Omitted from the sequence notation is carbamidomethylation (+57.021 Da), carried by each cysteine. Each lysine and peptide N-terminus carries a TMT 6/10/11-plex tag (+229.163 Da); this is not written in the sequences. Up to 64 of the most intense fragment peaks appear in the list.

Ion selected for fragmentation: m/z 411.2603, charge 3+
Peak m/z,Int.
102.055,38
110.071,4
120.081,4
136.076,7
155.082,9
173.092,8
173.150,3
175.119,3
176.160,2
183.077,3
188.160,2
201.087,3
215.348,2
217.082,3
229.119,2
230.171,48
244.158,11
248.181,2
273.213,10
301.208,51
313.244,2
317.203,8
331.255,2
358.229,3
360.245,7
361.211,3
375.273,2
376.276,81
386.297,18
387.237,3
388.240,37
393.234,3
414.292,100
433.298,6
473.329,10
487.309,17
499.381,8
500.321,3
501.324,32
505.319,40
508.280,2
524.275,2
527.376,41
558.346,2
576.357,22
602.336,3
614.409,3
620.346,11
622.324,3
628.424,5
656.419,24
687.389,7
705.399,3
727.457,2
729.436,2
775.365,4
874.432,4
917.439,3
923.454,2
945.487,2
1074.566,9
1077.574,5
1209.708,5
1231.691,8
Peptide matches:
- ALIEAEK (0.50)
- ALLEAEK (0.50)
Leucine and isoleucine cannot be told apart here.
Explained peaks (top candidate): 102.055 Imm-E | 173.092 internal EA-CO | 183.077 internal EA-H2O | 201.087 internal EA | 230.171 intact tag | 244.158 y2-H2O(2+) | 273.213 a1 | 301.208 b1 | 376.276 y1 | 386.297 a2 | 414.292 b2 | 487.309 y2-H2O | 499.381 a3 | 505.319 y2 | 527.376 b3 | 558.346 y3-H2O | 576.357 y3 | 628.424 a4 | 656.419 b4 | 687.389 y4-H2O | 705.399 y4 | 727.457 b5

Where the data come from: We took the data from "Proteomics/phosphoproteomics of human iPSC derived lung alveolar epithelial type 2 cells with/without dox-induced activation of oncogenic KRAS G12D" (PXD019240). Organism: Homo sapiens. Sample conditions: strain: iPSC line with NKX2-1 GFP and SFTPC tdTomato reporters; material: iPSC-derived alveolar epithelial type 2 cells; genotype: doxycycline-inducible KRAS G12D in AAVS1; extract: whole proteome; tmt mix: doxycycline vs vehicle. Digestion: trypsin. MS instrument: Q Exactive HF-X. Fragment m/z values are singly charged equivalents where a charge could be assigned, and as recorded otherwise.